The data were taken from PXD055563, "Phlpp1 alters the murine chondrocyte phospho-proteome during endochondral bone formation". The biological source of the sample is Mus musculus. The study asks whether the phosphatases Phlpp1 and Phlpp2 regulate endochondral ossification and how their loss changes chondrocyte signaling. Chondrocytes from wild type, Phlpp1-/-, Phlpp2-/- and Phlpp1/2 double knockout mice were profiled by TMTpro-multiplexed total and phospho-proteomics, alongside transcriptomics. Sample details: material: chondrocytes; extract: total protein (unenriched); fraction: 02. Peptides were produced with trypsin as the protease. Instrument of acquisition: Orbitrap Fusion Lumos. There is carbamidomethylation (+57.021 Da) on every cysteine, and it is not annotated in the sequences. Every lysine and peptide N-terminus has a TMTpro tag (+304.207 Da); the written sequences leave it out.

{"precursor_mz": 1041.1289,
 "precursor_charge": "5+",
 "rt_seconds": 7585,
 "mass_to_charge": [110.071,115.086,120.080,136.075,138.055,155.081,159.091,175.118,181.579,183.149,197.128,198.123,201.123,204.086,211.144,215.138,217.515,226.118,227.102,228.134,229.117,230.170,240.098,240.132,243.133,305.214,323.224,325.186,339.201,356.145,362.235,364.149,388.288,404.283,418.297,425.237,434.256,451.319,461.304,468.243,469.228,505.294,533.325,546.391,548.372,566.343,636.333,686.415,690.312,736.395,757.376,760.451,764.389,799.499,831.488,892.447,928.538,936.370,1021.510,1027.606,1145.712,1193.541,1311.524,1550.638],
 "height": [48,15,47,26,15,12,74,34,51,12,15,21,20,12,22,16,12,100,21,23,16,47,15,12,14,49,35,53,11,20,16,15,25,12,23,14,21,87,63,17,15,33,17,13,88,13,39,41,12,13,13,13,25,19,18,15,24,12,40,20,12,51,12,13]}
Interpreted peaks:
451.319	y1
548.372	y2
434.256	b1
505.294	b2
636.333	b3
764.389	b4
892.447	b5
1193.541	b8
736.395	a4
325.186	VPQ internal
356.145	PEE internal
469.228	PEEI internal
110.071	imm. H
120.080	imm. F
136.075	imm. Y
159.091	imm. W
305.214	tag ion
Match: EAMQQADDWLGVPQVITPEEIIHPDVDEHSVMTYLSQFPK - 60%
Precursor neutral mass: 5200.608 Da